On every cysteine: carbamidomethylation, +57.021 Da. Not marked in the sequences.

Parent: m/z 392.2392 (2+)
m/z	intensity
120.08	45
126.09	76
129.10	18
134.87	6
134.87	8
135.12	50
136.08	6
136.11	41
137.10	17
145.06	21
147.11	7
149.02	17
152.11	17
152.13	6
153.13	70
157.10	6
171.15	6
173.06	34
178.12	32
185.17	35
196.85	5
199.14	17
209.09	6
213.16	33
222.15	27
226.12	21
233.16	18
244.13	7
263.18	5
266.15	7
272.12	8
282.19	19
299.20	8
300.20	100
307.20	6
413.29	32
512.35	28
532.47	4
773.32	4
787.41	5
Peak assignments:
153.13 → y1 +K(+6)
300.20 → y2 +F
413.29 → y3 +L
512.35 → y4 +V
173.06 → b2 +DG
272.12 → b3 +V
135.12 → y1-H2O
136.11 → y1-NH3
282.19 → y2-H2O
145.06 → a2
244.13 → a3
129.10 → int. GV-CO
157.10 → int. GV
171.15 → int. VV-CO
185.17 → int. VL-CO
199.14 → int. VV
213.16 → int. VL
120.08 → immonium F
Possible sequences:
- DGVVLFK(+6), probability 99%
PTMs: a heavy SILAC label on K7 | Calculated mass: 782.4634 Da | Mass error: +0.6 ppm | Explained intensity: 65% | Bonds covered: 5 of 6 | Species: Mus musculus | Residues the ladder does not order: D1-G2

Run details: Organism of origin: Mus musculus. Epithelial cells were lysed in boiling SDS buffer, digested with LysC by FASP and fractionated by SAX into pH fractions. Mucus samples were prepared by FASP with guanidinium chloride. Analysis was by nanoLC-MS/MS on a Q Exactive. Fragmentation | HCD.